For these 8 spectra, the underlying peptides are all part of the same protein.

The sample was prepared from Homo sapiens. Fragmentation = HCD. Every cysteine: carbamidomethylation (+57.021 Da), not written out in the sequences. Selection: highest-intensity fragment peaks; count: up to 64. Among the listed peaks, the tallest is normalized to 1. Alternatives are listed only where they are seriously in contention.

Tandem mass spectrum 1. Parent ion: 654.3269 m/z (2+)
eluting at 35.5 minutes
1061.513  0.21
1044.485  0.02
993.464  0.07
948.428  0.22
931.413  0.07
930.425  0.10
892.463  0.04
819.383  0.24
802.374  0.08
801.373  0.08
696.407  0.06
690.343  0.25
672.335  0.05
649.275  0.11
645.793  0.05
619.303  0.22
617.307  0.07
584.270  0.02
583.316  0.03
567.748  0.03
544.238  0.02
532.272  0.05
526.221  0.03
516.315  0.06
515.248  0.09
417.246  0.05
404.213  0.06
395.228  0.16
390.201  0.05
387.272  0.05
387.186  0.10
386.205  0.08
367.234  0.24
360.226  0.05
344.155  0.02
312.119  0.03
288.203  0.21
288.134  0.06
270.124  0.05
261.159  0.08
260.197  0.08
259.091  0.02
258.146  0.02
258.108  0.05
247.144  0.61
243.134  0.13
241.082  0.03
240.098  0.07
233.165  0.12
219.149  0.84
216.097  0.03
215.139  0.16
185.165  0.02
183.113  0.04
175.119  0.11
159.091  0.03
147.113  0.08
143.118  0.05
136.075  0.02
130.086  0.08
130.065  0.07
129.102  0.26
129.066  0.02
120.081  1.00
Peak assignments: y1+ +K = 147.113; y3+ +QE = 404.213; y4+ +Q = 532.272; y5+ +S = 619.303; y6+ +A = 690.343; y7+ +E = 819.383; y8+ +E = 948.428; y9+ +L = 1061.513; b2+ +VF = 247.144; b3+ +L = 360.226; y1-H2O+ = 129.102; y1-NH3+ = 130.086; y2-H2O+ = 258.146; y3-H2O+ = 386.205; y3-NH3+ = 387.186; y4-NH3+ = 515.248; y6-H2O+ = 672.335; y7-H2O+ = 801.373; y8-H2O+ = 930.425; y9-NH3+ = 1044.485; a2+ = 219.149; int. LE-CO = 215.139; int. SQ = 216.097; int. FL-CO = 233.165; int. QE-H2O = 240.098; int. EE-H2O = 241.082; int. LE = 243.134; int. QE = 258.108; int. EE = 259.091; int. FL = 261.159; int. SQQ = 344.155; int. FLE = 390.201; immonium F = 120.081
Best candidate: VFLEEASQQEK (confidence 0.99)

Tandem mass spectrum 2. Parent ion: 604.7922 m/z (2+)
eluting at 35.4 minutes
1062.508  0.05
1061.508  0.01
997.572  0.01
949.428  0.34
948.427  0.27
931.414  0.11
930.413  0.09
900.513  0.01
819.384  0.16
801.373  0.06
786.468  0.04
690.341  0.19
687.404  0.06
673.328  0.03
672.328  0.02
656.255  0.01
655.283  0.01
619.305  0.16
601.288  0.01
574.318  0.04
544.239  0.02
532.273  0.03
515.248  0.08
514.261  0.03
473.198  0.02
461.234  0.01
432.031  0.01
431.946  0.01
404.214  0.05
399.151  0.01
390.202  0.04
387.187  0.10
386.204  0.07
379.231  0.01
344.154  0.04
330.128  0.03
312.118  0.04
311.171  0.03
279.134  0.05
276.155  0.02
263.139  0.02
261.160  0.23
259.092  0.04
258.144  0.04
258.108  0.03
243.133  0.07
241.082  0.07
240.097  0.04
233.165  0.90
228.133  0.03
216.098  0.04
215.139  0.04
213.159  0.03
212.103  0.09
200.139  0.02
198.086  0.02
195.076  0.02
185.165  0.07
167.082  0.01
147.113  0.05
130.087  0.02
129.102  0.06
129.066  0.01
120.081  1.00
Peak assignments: y1+ +K = 147.113; y2+ +E = 276.155; y3+ +Q = 404.214; y4+ +Q = 532.273; y5+ +S = 619.305; y6+ +A = 690.341; y7+ +E = 819.384; y8+ +E = 948.427; y9+ +L = 1061.508; b2+ +FL = 261.160; b3+ +E = 390.202; y1-H2O+ = 129.102; y1-NH3+ = 130.087; y2-H2O+ = 258.144; y3-H2O+ = 386.204; y3-NH3+ = 387.187; y4-H2O+ = 514.261; y4-NH3+ = 515.248; y5-H2O+ = 601.288; y6-H2O+ = 672.328; y7-H2O+ = 801.373; y8-H2O+ = 930.413; a2+ = 233.165; int. SQ-H2O = 198.086; int. LE-CO = 215.139; int. SQ = 216.098; int. QE-H2O = 240.097; int. EE-H2O = 241.082; int. LE = 243.133; int. QE = 258.108; int. EE = 259.092; int. EEA-H2O = 312.118; int. EEA = 330.128; int. SQQ = 344.154; int. SQQE = 473.198; immonium F = 120.081
Best candidate: FLEEASQQEK (confidence 0.99)

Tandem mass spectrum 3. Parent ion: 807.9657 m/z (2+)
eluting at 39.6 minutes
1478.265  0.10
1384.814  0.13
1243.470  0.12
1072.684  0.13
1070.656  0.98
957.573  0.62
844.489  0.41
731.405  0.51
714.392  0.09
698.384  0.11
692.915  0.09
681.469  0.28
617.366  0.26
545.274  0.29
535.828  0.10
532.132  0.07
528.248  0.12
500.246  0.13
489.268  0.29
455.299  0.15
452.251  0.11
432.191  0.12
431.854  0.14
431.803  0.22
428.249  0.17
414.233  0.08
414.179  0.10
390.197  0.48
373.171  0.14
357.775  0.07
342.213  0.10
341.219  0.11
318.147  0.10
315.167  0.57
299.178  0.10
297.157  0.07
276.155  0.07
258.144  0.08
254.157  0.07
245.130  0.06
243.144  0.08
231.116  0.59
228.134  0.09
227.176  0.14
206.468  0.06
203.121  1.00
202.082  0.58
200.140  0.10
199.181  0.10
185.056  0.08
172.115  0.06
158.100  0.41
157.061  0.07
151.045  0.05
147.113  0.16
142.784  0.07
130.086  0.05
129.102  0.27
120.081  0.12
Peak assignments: y1+ +K = 147.113; y2+ +E = 276.155; y3+ +N = 390.197; y4+ +V = 489.268; y5+ +K = 617.366; y6+ +N = 731.405; y7+ +I = 844.489; y8+ +L = 957.573; y9+ +L = 1070.656; y9++ = 535.828; y12+ +SNI = 1384.814; y12++ = 692.915; b2+ +MV = 231.116; b3+ +S = 318.147; b4+ +N = 432.191; b5+ +I = 545.274; y1-H2O+ = 129.102; y1-NH3+ = 130.086; y2-H2O+ = 258.144; y3-NH3+ = 373.171; y7-NH3++ = 414.233; b4-H2O+ = 414.179; b5-NH3+ = 528.248; a2+ = 203.121; int. IL-CO = 199.181; int. NI-CO = 200.140; int. SN = 202.082; int. IL = 227.176; int. NI = 228.134; int. NK = 243.144; int. SNI-H2O = 297.157; int. SNI = 315.167; int. NIL = 341.219; int. NKV = 342.213; int. SNIL = 428.249; int. INKV = 455.299
Best candidate: MVSNILLINKVNEK (confidence 0.99)

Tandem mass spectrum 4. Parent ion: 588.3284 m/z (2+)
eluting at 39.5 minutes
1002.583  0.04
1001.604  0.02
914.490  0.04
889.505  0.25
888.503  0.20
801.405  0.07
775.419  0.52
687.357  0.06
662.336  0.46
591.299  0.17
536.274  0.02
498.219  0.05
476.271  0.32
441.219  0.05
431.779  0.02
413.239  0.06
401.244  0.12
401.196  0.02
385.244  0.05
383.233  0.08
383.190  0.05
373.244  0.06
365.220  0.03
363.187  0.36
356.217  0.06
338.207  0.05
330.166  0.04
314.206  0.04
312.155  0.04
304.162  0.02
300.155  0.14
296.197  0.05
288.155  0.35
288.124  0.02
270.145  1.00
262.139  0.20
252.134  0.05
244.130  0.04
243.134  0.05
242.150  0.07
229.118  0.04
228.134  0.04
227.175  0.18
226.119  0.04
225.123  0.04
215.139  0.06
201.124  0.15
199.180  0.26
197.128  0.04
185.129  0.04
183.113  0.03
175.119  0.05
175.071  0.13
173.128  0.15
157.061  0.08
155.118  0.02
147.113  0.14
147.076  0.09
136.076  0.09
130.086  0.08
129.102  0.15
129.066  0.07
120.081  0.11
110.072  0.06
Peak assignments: y1+ +K = 147.113; y2+ +D = 262.139; y3+ +T = 363.187; y4+ +I = 476.271; y5+ +D = 591.299; y6+ +A = 662.336; y7+ +L = 775.419; y8+ +L = 888.503; b2+ +SS = 175.071; b3+ +L = 288.155; y1-H2O+ = 129.102; y1-NH3+ = 130.086; y2-H2O+ = 244.130; b2-H2O+ = 157.061; b3-H2O+ = 270.145; b4-H2O+ = 383.233; a2+ = 147.076; int. SL-CO = 173.128; int. SL-H2O = 183.113; int. LA = 185.129; int. IT-H2O = 197.128; int. LL-CO = 199.180; int. SL = 201.124; int. IT = 215.139; int. LL = 227.175; int. DI = 229.118; int. SLL-H2O = 296.197; int. LAD = 300.155; int. DIT-H2O = 312.155; int. SLL = 314.206; int. DIT = 330.166; int. LLAD = 413.239
Best candidate: SSLLLADITDK (confidence 0.99)

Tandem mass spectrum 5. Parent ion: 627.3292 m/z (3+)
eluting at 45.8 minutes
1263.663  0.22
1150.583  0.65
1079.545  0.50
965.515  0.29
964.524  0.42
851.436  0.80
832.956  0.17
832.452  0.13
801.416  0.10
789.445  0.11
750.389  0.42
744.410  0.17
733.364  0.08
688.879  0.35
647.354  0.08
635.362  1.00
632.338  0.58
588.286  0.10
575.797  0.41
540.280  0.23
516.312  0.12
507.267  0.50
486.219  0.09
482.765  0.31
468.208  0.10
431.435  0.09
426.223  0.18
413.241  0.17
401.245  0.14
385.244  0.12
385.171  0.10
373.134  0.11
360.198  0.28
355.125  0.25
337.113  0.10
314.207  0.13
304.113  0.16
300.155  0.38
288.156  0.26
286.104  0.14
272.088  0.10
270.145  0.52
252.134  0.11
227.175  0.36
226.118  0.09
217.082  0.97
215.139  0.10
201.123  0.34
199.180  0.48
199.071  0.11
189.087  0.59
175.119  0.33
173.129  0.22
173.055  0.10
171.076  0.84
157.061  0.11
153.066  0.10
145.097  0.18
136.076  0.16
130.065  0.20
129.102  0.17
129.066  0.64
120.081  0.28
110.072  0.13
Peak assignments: y1+ +R = 175.119; y3+ +GQ = 360.198; y4+ +F = 507.267; y5+ +K = 635.362; y6+ +D = 750.389; y7+ +T = 851.436; y7++ = 426.223; y8+ +I = 964.524; y8++ = 482.765; y9+ +D = 1079.545; y9++ = 540.280; y10+ +A = 1150.583; y10++ = 575.797; y11+ +L = 1263.663; y11++ = 632.338; y12++ +L = 688.879; y15++ +SSL = 832.452; b2+ +TD = 217.082; b3+ +S = 304.113; y6-NH3+ = 733.364; b2-H2O+ = 199.071; b3-H2O+ = 286.104; b4-H2O+ = 373.134; b5-H2O+ = 486.219; a2+ = 189.087; int. SL-CO = 173.129; int. LL-CO = 199.180; int. SL = 201.123; int. IT = 215.139; int. LL = 227.175; int. SSL-H2O = 270.145; int. SSL = 288.156; int. LAD = 300.155; int. SLL = 314.207; int. LLAD = 413.241; immonium F = 120.081; y15++ 13C = 832.956
Best candidate: TDSSLLLADITDKFGQR (confidence 0.99)

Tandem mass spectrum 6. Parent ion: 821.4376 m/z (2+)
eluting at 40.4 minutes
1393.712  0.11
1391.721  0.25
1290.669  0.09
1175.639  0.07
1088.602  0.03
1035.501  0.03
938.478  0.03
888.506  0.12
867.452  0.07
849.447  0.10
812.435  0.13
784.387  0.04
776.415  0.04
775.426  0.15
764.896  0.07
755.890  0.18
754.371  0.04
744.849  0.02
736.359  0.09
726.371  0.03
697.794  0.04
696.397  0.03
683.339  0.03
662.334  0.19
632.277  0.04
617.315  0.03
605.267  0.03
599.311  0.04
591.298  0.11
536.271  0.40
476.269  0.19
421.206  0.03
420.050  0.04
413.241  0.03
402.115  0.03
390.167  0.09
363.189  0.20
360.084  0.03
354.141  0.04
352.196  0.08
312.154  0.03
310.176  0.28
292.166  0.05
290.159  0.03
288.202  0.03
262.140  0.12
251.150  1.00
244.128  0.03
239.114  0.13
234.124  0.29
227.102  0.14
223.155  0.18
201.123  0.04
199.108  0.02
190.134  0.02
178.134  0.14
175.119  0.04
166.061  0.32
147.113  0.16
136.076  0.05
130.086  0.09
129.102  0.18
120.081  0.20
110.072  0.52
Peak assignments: y1+ +K = 147.113; y2+ +D = 262.140; y3+ +T = 363.189; y4+ +I = 476.269; y5+ +D = 591.298; y6+ +A = 662.334; y7+ +L = 775.426; y8+ +L = 888.506; y10+ +SL = 1088.602; y11+ +S = 1175.639; y12+ +D = 1290.669; y13+ +T = 1391.721; y14++ +H = 764.896; b2+ +IH = 251.150; b3+ +T = 352.196; b7+ = 754.371; b8+ +L = 867.452; y1-H2O+ = 129.102; y1-NH3+ = 130.086; y2-H2O+ = 244.128; y14-H2O++ = 755.890; b7-H2O+ = 736.359; b8-H2O+ = 849.447; a2+ = 223.155; a7+ = 726.371; precursor-H2O++ = 812.435; int. SL = 201.123; int. HT = 239.114; int. HTD = 354.141; int. LLAD = 413.241; immonium H = 110.072
Best candidate: IHTDSSLLLADITDK (confidence 0.99)

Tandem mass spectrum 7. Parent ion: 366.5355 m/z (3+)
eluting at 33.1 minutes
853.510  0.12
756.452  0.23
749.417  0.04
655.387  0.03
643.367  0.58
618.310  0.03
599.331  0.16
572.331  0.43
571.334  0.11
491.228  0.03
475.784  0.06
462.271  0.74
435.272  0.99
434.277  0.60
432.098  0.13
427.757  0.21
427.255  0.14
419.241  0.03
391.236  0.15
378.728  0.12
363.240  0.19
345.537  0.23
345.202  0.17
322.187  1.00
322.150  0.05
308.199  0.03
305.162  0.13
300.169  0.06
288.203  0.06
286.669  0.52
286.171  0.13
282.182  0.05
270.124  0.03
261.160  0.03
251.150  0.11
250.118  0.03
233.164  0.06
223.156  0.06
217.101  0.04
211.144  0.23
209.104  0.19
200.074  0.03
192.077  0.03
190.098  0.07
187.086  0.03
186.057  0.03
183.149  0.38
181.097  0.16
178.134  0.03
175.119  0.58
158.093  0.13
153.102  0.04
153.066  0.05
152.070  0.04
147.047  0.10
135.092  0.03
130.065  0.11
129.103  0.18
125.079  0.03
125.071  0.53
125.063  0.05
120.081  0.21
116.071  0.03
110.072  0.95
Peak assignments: y1+ +R = 175.119; y2+ +F = 322.187; y3+ +I = 435.272; y4+ +H = 572.331; y4++ = 286.669; y5+ +A = 643.367; y6+ +L = 756.452; y6++ = 378.728; y7+ +P = 853.510; y7++ = 427.255; y8++ +P = 475.784; y1-NH3+ = 158.093; y2-NH3+ = 305.162; b2-CH4SO+ = 181.097; b4-CH4SO+ = 391.236; b5-CH4SO+ = 462.271; b6-CH4SO+ = 599.331; a2+ = 217.101; precursor-CH4SO+++ = 345.202; int. PL-CO = 183.149; int. AH = 209.104; int. PL = 211.144; int. HI-CO = 223.156; int. IF-CO = 233.164; int. HI = 251.150; int. IF = 261.160; int. PLA = 282.182; int. PPL = 308.199; int. PLAH = 419.241; immonium H = 110.072; immonium F = 120.081
Best candidate: M[Oxidation]PPLAHIFR (confidence 0.99)

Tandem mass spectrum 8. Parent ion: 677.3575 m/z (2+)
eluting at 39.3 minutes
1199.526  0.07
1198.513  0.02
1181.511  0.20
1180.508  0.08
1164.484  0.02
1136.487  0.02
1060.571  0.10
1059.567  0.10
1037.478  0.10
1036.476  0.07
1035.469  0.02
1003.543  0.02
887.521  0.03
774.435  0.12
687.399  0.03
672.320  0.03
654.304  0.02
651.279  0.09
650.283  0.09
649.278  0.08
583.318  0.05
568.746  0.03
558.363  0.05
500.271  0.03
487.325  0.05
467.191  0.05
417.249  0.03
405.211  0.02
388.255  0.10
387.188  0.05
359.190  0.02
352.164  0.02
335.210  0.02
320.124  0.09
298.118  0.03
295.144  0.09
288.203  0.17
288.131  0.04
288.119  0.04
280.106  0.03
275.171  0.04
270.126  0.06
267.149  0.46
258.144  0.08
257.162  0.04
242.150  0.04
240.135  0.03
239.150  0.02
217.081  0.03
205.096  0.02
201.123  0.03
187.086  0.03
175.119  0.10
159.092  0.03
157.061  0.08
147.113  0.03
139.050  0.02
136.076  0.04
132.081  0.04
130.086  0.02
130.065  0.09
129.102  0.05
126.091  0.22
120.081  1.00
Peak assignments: y1+ +K = 147.113; y2+ +Q = 275.171; y3+ +I = 388.255; y4+ +V = 487.325; y5+ +A = 558.363; y6+ +E = 687.399; y7+ +S = 774.435; y8+ +I = 887.521; y10+ +GD = 1059.567; b2+ +FF = 295.144; b3+ +G = 352.164; b4+ +D = 467.191; y1-H2O+ = 129.102; y1-NH3+ = 130.086; y2-H2O+ = 257.162; y2-NH3+ = 258.144; a2+ = 267.149; int. IS = 201.123; int. FG = 205.096; int. SE = 217.081; int. IQ = 242.150; int. SEA = 288.119; int. FGD = 320.124; int. SEAV = 387.188; immonium F = 120.081; y10+ 13C = 1060.571
Best candidate: FFGDISEAVIQK (confidence 0.99)

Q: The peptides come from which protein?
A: Guanine deaminase (GDA, Q9Y2T3).

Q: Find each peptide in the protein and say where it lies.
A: MPPLAHIFR (6-14), VFLEEASQQEK (43-53), FLEEASQQEK (44-53), IHTDSSLLLADITDK (145-159), TDSSLLLADITDKFGQR (147-163), SSLLLADITDK (149-159), MVSNILLINKVNEK (348-361), FFGDISEAVIQK (416-427).

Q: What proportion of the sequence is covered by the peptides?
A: 65 of the 454 residues, or 14%.